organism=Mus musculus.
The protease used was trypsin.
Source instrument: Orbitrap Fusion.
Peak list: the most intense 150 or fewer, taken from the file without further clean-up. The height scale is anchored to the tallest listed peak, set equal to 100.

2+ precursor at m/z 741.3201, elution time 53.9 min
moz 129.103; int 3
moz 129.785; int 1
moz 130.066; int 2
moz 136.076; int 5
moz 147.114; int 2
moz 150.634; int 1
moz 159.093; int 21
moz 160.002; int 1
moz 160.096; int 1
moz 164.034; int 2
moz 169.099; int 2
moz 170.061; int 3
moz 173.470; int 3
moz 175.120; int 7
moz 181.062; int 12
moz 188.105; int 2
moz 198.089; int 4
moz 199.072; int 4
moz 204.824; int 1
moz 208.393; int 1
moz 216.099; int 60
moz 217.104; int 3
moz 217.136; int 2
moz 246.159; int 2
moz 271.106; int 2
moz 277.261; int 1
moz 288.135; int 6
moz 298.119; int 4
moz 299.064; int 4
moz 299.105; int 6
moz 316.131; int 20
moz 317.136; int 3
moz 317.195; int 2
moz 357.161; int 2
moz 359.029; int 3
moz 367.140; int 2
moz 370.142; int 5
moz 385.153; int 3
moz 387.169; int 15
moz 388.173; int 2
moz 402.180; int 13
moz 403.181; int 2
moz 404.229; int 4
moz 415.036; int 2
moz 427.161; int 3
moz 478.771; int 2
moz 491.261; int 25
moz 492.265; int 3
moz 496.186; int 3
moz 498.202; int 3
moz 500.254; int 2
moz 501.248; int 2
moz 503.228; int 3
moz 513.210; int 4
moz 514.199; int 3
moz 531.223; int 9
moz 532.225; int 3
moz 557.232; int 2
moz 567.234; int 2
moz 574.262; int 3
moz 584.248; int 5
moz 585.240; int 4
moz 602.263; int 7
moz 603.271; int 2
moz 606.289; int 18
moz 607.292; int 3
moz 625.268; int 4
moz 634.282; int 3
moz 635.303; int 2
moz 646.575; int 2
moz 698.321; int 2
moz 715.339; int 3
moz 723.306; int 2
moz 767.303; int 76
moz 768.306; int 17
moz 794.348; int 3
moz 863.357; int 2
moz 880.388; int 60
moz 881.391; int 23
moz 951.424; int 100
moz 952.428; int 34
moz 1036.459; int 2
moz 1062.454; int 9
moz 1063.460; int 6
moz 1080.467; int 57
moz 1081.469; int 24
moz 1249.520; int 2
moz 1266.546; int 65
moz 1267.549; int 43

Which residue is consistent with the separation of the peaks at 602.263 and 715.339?
For a gap of 113.076, the match is leucine or isoleucine (L/I), with residue mass 113.084.

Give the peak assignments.
175.120 (y1+), 246.159 (y2+), 317.195 (y3+), 404.229 (y4+), 491.261 (y5+), 606.289 (y6+), 767.303 (y7+), 880.388 (y8+), 951.424 (y9+), 1080.467 (y10+), 1266.546 (y11+), 216.099 (b2+), 402.180 (b3+), 531.223 (b4+), 602.263 (b5+), 715.339 (b6+), 863.357 (y8-NH3+), 1062.454 (y10-H2O+), 1249.520 (y11-NH3+), 625.268 (y11-NH3++), 198.089 (b2-H2O+), 199.072 (b2-NH3+), 385.153 (b3-NH3+), 513.210 (b4-H2O+), 514.199 (b4-NH3+), 584.248 (b5-H2O+), 585.240 (b5-NH3+), 698.321 (b6-NH3+), 188.105 (a2+), 503.228 (a4+), 574.262 (a5+), 288.135 (internal WE-CO), 298.119 (internal WE-H2O), 316.131 (internal WE), 387.169 (internal WEA), 500.254 (internal WEAL), 159.093 (imm(W)), 160.096 (imm(W) 13C), 217.104 (b2+ 13C), 317.136 (internal WE 13C), 388.173 (internal WEA 13C), 403.181 (b3+ 13C), 492.265 (y5+ 13C), 532.225 (b4+ 13C), 603.271 (b5+ 13C), 607.292 (y6+ 13C), 768.306 (y7+ 13C), 881.391 (y8+ 13C), 952.428 (y9+ 13C), 1063.460 (y10-H2O+ 13C), 1081.469 (y10+ 13C), 1267.549 (y11+ 13C)

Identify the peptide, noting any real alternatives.
SQWEALC[+58.0055]DSSAAR [firm, 99%]

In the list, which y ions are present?
y1, y2, y3, y4, y5, y6, y7, y8, y9, y10 and y11.